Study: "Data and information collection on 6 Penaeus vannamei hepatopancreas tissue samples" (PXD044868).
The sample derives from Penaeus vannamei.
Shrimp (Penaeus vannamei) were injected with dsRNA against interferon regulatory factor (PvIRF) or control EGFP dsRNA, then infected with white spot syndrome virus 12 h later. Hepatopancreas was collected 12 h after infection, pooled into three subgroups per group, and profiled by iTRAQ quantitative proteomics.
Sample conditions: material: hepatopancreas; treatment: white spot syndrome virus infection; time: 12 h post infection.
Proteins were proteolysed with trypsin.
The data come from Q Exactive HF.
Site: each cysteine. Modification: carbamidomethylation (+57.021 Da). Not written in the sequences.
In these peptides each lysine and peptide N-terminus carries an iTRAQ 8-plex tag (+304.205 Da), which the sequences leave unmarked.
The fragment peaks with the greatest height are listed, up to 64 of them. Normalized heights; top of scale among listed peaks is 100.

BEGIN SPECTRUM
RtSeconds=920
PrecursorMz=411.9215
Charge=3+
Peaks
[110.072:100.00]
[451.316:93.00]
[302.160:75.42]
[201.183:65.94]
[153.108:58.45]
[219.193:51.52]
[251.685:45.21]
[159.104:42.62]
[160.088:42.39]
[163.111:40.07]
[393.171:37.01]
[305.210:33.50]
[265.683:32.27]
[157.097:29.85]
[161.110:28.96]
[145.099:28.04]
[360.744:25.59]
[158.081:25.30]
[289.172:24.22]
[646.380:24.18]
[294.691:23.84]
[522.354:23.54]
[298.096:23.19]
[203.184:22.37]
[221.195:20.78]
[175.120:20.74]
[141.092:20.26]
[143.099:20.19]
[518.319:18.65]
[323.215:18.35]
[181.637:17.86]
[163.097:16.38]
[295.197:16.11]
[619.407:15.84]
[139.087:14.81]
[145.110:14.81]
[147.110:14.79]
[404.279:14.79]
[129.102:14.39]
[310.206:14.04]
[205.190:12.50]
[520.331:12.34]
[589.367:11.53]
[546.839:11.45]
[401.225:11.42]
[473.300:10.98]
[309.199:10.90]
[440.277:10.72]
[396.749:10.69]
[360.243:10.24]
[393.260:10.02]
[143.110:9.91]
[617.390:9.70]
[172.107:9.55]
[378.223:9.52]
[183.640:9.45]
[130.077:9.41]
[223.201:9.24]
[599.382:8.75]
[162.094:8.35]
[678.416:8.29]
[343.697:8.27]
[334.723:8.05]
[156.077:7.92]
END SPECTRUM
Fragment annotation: Imm-H (110.072), y1 (451.316), whole tag (305.210), b5 (646.380), y2++ (294.691), b3 (518.319), b1 (404.279)
Hits:
- VGGAGHK: 0.98
PTMs: only the fixed ones
Monoisotopic mass: 1232.7451 Da
Matched intensity: 20%
Organism: Penaeus vannamei
Observed mass: 1232.743 Da